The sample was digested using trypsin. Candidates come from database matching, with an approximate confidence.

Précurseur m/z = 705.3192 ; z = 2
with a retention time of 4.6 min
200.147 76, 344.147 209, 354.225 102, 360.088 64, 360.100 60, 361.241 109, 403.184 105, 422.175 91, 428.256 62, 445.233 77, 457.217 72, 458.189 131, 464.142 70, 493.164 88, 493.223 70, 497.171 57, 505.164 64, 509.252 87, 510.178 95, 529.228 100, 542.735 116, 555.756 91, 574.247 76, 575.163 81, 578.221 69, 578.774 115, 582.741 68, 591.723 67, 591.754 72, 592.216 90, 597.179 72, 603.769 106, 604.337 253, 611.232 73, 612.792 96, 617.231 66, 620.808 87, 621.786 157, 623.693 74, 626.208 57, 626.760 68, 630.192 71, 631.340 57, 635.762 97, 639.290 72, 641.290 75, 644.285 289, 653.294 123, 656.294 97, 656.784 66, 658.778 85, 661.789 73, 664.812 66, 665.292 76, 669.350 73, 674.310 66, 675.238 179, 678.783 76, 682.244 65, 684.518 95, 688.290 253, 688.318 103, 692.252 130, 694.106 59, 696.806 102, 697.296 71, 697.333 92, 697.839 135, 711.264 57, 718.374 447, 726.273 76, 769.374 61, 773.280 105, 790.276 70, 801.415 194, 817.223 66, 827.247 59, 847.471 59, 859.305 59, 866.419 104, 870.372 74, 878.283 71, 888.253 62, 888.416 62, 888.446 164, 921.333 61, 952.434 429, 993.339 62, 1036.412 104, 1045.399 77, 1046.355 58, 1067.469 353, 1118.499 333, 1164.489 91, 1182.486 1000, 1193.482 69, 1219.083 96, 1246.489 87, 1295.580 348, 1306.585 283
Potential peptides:
1) NLDDSM[+15.9949]NDQTLK (99%)
Formula: C55H92N16O25S | Calculated mass: 1408.6140 Da | Matched intensity: 42% | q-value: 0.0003 | From protein: Polyadenylate-binding protein (PABP, A0A0Z0AZG6) | Species: Plasmodium berghei | Precursor neutral mass: 1408.624 Da | Order not shown by the fragments: S5-M6, T10-K12
Annotation:
361.241 → y3
604.337 → y5
718.374 → y6
952.434 → y8
1067.469 → y9
1182.486 → y10
591.754 → y10^2+
1295.580 → y11
458.189 → b4
692.252 → b6
921.333 → b8
801.415 → y7-CH4SO
888.446 → y8-CH4SO
1118.499 → y10-CH4SO
1164.489 → y10-H2O
582.741 → y10-H2O^2+
639.290 → y11-H2O^2+
675.238 → b6-NH3
1246.489 → b11-NH3
696.806 → prec-NH3^2+
344.147 → internal LDD
464.142 → internal DSM[+15.9949]N